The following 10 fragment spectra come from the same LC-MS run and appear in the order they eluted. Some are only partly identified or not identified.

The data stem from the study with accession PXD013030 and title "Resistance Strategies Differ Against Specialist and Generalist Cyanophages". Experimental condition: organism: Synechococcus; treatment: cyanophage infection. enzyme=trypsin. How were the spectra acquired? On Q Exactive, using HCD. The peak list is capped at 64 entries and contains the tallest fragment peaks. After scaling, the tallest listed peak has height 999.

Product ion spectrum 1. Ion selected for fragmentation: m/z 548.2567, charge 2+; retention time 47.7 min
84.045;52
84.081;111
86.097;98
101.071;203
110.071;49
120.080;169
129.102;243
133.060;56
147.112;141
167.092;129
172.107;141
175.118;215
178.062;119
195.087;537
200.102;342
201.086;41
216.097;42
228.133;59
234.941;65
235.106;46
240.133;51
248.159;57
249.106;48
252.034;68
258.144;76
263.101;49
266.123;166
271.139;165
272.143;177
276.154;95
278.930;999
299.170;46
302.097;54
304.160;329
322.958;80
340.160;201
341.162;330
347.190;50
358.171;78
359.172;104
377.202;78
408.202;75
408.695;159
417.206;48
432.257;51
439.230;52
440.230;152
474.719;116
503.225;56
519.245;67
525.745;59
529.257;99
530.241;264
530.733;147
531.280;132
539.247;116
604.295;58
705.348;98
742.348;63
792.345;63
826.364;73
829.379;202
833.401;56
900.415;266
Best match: FDQTK[Carbamidomethyl]DER 60%; or FDQTKD[Carbamidomethyl]ER 15%; or anything else 25%
Too few site-determining ions to place the modification firmly.
Neutral mass: 1094.499 Da
Fragment ions (top candidate):
84.05 imm(E-H2O)
101.07 imm(Q)
120.08 imm(F)
175.12 y(1)
235.11 a(2)
263.10 b(2)
304.16 y(2)
408.20 y(6)-H2O²⁺
408.70 y(6)-NH3²⁺
417.21 y(6)²⁺
474.72 y(7)²⁺
539.25 parent-H2O²⁺
604.30 y(4)
705.35 y(5)
792.35 b(6)
833.40 y(6)

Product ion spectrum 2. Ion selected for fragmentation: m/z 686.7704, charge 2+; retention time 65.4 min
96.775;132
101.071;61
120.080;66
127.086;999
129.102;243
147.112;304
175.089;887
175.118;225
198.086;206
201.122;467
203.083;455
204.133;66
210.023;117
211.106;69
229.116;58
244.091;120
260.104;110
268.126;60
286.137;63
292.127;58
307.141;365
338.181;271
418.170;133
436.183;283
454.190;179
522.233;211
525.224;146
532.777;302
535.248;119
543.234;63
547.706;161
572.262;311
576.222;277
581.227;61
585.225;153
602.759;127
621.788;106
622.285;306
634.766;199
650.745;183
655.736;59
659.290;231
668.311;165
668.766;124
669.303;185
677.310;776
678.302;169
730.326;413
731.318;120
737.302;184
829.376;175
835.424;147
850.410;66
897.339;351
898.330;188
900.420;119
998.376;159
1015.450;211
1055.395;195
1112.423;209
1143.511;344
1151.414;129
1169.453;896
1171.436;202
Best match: AMGGGTC[Carbamidomethyl]DSVEC[Carbamidomethyl]K as its M+1 isotope 99%
Neutral mass: 1371.526 Da (M+1 peak); Order taken from the database: none
Fragment ions:
129.10 y(1)-H2O
147.11 y(1)
175.09 a(2)
203.08 b(2)
260.10 b(3)
307.14 y(2)
418.17 y(3)-H2O
436.18 y(3)
535.25 y(4)
547.71 y(10)-H2O²⁺
576.22 y(11)-H2O²⁺
585.23 y(11)²⁺
622.29 y(5)
650.75 y(12)²⁺
737.30 y(6)
897.34 y(7)
998.38 y(8)
1055.40 y(9)
1112.42 y(10)
1151.41 y(11)-H2O
1169.45 y(11)

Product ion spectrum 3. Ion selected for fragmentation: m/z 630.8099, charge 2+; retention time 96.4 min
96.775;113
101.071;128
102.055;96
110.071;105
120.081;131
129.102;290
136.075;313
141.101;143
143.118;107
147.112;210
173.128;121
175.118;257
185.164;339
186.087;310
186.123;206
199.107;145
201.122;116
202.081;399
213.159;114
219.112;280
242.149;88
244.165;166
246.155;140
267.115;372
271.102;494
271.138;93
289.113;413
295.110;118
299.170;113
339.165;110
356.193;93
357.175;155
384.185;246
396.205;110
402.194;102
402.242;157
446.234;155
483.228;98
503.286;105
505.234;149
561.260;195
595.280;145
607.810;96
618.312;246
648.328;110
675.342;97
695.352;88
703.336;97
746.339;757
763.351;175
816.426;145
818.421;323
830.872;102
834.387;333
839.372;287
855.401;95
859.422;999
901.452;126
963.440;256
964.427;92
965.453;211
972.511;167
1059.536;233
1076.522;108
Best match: SNSIINADAEAR 99%
Neutral mass: 1259.605 Da; Order taken from the database: S1-N2, N6-A7, A9-E10
Fragment ions:
102.06 imm(E)
175.12 y(1)
202.08 b(2)
246.16 y(2)
271.10 b(3)-H2O
289.11 b(3)
299.17 int. INA
384.19 b(4)-H2O
402.19 b(4)
446.23 y(4)
561.26 y(5)
746.34 y(7)
859.42 y(8)
972.51 y(9)
1059.54 y(10)

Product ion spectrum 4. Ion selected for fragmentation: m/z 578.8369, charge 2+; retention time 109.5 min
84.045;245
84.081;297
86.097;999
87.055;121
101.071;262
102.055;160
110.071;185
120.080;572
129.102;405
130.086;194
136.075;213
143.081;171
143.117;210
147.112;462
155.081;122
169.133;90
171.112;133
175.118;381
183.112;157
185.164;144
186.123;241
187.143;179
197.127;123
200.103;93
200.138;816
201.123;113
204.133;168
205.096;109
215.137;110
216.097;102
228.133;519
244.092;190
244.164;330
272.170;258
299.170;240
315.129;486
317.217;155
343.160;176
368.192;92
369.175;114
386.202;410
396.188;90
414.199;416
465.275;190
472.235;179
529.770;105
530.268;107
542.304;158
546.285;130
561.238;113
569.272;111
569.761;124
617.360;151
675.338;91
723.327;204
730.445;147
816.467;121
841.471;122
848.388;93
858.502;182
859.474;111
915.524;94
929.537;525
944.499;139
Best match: NLAQIK[Carbamidomethyl]DLGK 60%; or NLAQIKD[Carbamidomethyl]LGK 15%; or anything else 25%
Too few site-determining ions to place the modification firmly.
Neutral mass: 1155.659 Da
Fragment ions (top candidate):
84.05 imm(Q-NH3)
84.08 imm(K-NH3)
86.10 imm(L/I)
87.06 a(1)
101.07 imm(Q)
129.10 y(1)-H2O
130.09 y(1)-NH3
147.11 y(1)
186.12 y(2)-H2O
200.14 a(2)
204.13 y(2)
228.13 b(2)
299.17 b(3)
317.22 y(3)
465.28 y(8)²⁺
617.36 y(5)
730.45 y(6)
841.47 y(7)-NH3
858.50 y(7)
929.54 y(8)

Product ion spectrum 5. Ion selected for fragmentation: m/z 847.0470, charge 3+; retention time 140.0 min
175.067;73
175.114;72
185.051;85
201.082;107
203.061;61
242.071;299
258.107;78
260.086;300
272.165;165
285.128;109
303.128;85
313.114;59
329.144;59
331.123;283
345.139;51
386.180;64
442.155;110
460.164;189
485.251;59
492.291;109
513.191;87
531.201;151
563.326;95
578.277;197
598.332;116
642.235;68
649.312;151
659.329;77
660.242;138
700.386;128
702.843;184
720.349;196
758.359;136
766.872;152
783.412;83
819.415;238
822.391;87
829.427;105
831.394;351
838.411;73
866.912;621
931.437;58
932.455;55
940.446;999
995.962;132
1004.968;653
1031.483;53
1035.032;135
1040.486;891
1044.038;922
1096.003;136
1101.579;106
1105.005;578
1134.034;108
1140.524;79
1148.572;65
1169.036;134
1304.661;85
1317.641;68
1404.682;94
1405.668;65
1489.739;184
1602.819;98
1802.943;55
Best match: DSGAEAEFAEQSSESK[Carbamidomethyl]EHAGLFR 70%; or anything else 30%
Neutral mass: 2538.119 Da
Fragment ions:
258.11 int. EQ
260.09 b(3)
303.13 a(4)
313.11 b(4)-H2O
329.14 int. AEQ
331.12 b(4)
345.14 int. EQS
442.16 b(5)-H2O
460.16 b(5)
492.29 y(4)
513.19 b(6)-H2O
531.20 b(6)
563.33 y(5)
642.24 b(7)-H2O
659.33 y(11)²⁺
660.24 b(7)
700.39 y(6)
702.84 y(12)²⁺
758.36 y(13)-NH3²⁺
766.87 y(13)²⁺
822.39 y(14)-H2O²⁺
829.43 y(7)
831.39 y(14)²⁺
866.91 y(15)²⁺
931.44 y(16)-H2O²⁺
940.45 y(16)²⁺
995.96 y(17)-H2O²⁺
1004.97 y(17)²⁺
1031.48 y(18)-H2O²⁺
1040.49 y(18)²⁺
1096.00 y(19)-H2O²⁺
1101.58 y(9)
1105.01 y(19)²⁺
1140.52 y(20)²⁺
1169.04 y(21)²⁺
1317.64 y(11)
1404.68 y(12)

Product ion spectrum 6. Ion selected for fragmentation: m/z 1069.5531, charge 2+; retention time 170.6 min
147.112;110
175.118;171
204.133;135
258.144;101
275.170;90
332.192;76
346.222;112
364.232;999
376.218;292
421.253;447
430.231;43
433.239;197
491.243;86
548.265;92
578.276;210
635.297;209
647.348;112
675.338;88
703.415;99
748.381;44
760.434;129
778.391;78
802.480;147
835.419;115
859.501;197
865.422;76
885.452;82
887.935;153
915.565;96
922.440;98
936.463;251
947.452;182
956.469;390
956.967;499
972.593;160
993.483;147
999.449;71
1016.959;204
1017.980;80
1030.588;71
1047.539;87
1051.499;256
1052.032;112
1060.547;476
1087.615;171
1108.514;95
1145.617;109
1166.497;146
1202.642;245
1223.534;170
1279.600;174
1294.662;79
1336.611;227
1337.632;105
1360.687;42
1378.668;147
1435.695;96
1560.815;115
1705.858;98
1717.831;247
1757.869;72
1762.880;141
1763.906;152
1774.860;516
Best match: LLHPE[Carbamidomethyl]LVIDDASSLSDTQK 65%; or anything else 35%
Neutral mass: 2137.092 Da
Fragment ions:
147.11 y(1)
258.14 y(2)-NH3
275.17 y(2)
346.22 b(3)-H2O
364.23 b(3)
376.22 y(3)
491.24 y(4)
578.28 y(5)
647.35 b(5)
760.43 b(6)
778.39 y(7)
859.50 b(7)
865.42 y(8)
887.94 y(16)²⁺
936.46 y(9)
947.45 y(17)-H2O²⁺
956.47 y(17)²⁺
956.97 y(17)²⁺ M+1
972.59 b(8)
1051.50 y(10)
1060.55 parent-H2O²⁺
1087.62 b(9)
1166.50 y(11)
1202.64 b(10)
1279.60 y(12)
1360.69 b(12)
1378.67 y(13)
1560.82 b(14)
1762.88 b(16)
1774.86 y(16)

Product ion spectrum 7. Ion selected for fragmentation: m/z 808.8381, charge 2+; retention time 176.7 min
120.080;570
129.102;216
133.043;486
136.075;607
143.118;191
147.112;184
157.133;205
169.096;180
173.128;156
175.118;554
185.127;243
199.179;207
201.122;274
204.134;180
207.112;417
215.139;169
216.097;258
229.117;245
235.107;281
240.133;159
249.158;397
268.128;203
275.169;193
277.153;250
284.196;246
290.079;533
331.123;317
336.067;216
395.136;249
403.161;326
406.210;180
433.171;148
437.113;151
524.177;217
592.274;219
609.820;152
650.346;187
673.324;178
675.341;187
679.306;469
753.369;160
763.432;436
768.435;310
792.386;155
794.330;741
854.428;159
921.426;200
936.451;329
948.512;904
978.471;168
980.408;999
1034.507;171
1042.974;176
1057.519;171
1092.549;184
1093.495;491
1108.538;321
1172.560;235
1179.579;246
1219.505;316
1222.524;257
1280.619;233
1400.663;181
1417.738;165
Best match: SFC[Carbamidomethyl]ELWDSGEM[Carbamidomethyl]AK 50%; or SFC[Carbamidomethyl]ELWDSGEMAK[Carbamidomethyl] 15%; or anything else 35%
Too few site-determining ions to place the modification firmly.
Neutral mass: 1615.662 Da
Fragment ions (top candidate):
120.08 imm(F)
129.10 y(1)-H2O
133.04 imm(C(cam))
147.11 y(1)
201.12 y(2)-NH3
207.11 a(2)
235.11 b(2)
395.14 b(3)
403.16 int. C[Carbamidomethyl]EL
406.21 y(3)
524.18 b(4)
592.27 y(5)
679.31 y(6)
794.33 y(7)
980.41 y(8)
1093.50 y(9)
1222.52 y(10)

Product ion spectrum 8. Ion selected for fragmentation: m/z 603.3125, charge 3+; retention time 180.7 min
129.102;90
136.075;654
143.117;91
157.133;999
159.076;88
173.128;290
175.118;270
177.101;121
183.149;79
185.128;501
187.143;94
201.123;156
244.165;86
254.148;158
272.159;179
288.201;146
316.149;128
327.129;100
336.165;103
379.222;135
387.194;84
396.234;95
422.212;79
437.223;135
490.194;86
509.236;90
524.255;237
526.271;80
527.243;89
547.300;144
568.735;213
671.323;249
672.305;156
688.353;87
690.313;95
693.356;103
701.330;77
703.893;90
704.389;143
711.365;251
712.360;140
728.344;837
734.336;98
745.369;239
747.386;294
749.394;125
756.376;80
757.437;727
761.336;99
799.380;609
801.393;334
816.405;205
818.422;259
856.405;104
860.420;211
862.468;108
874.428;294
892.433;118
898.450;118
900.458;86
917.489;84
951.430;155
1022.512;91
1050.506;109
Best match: RFEVATSC[Carbamidomethyl]VPLMAGLR as its M+1 isotope 55%; or anything else 45%
Neutral mass: 1806.916 Da (M+1 peak)
Fragment ions:
175.12 y(1)
288.20 y(2)
379.22 y(7)²⁺
387.19 b(7)-H2O²⁺
547.30 y(5)
757.44 y(7)
951.43 b(8)
1050.51 b(9)

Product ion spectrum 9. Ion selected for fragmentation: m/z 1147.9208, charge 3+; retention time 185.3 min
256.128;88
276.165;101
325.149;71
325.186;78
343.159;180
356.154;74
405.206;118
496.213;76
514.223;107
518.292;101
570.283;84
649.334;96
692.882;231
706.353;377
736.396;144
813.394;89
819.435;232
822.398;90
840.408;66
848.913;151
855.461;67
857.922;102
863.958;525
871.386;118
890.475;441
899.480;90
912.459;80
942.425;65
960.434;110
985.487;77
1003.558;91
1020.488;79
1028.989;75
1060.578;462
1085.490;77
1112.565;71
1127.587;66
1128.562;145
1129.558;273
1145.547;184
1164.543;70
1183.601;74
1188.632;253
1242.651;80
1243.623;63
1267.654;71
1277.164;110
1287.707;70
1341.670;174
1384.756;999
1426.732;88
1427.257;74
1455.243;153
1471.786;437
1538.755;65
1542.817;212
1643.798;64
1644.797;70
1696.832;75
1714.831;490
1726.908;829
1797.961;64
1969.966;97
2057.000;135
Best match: SAASGSAGGGSVAK[Carboxymethyl]PVSNTAP[Oxidation]AASPVQGIALGMIETR 40%; or anything else 60%
Neutral mass: 3440.741 Da
Fragment ions:
256.13 int. AP[Oxidation]A
276.17 y(2)
325.19 int. PVQ
343.16 int. P[Oxidation]AAS
356.15 b(5)-H2O
405.21 y(3)
514.22 b(7)-H2O
518.29 y(4)
570.28 int. PVSNTA
649.33 y(5)
692.88 y(13)²⁺
706.35 y(6)
736.40 y(14)²⁺
819.44 y(7)
863.96 y(17)²⁺
871.39 b(12)-H2O
890.48 y(8)
899.48 y(18)²⁺
942.43 b(13)-H2O
960.43 b(13)
1003.56 y(9)
1020.49 b(24)-H2O²⁺
1060.58 y(10)
1188.63 y(11)
1277.16 y(25)²⁺
1287.71 y(12)
1384.76 y(13)
1471.79 y(14)
1542.82 y(15)
1644.80 b(19)
1726.91 y(17)
1797.96 y(18)

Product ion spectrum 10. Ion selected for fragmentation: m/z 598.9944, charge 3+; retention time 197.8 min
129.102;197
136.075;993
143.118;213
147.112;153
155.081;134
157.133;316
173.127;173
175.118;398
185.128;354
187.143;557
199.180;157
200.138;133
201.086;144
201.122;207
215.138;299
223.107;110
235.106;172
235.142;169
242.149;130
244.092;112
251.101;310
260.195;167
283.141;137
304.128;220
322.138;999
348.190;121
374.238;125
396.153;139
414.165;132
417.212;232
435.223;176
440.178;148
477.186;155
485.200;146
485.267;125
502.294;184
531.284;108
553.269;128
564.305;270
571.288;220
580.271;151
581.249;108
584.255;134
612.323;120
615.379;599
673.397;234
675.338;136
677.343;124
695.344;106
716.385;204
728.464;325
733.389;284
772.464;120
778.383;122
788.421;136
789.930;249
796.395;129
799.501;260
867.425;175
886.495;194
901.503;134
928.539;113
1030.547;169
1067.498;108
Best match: [Carbamidomethyl]-FGKASFTAEALLQNLK 35%; or FGK[Carbamidomethyl]ASFTAEALLQNLK 30%; or anything else 35%
Too few site-determining ions to place the modification firmly.
Neutral mass: 1793.961 Da
Fragment ions (top candidate):
129.10 y(1)-H2O
147.11 y(1)
260.20 y(2)
374.24 y(3)
485.27 y(4)-NH3
502.29 y(4)
615.38 y(5)
677.34 b(6)-H2O
695.34 b(6)
728.46 y(6)
778.38 b(7)-H2O
796.40 b(7)
799.50 y(7)
867.43 b(8)
928.54 y(8)
1067.50 b(10)